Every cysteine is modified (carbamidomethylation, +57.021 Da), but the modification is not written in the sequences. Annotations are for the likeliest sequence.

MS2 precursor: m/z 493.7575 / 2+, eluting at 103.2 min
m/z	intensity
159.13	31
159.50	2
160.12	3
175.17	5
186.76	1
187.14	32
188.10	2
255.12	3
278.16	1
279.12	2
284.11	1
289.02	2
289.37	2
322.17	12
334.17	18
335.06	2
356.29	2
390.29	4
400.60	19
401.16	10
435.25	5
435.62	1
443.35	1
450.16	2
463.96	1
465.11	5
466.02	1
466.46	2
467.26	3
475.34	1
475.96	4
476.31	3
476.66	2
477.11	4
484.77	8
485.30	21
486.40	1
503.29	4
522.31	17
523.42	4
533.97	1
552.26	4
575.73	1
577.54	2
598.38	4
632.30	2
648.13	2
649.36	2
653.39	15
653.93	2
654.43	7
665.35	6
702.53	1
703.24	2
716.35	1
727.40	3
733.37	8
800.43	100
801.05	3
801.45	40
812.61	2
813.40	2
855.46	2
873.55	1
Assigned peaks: 175.17 [y1], 322.17 [y2], 435.25 [y3], 522.31 [y4], 653.39 [y5], 800.43 [y6], 400.60 [y6++], 187.14 [b2], 334.17 [b3], 465.11 [b4], 552.26 [b5], 665.35 [b6], 159.13 [a2], 484.77 [precursor-H2O++], 466.02 [b4 13C], 523.42 [y4 13C]
Assignment: SVFMSLFR [firm, 99%]
Calculated mass: 985.5055 Da | Intensity explained: 61% | Bond coverage: 6 of 7 | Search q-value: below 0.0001 | Protein: cGMP-dependent protein kinase (AB1Y20_022427, A0AB34JGA2) | Protein's organism: Prymnesium parvum | Measured neutral mass: 985.500 Da

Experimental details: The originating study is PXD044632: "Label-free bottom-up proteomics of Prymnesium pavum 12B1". In terms of species, the sample is from Prymnesium parvum. Conditions of this sample: strain: 12B1; material: lyophilized cell pellet; extract: tryptic peptides (urea/SDS lysate). Peptides were generated by digestion with trypsin. Tandem mass spectra were obtained on Orbitrap Fusion by means of CID fragmentation. The fragment scans are low resolution (about ±0.5 m/z).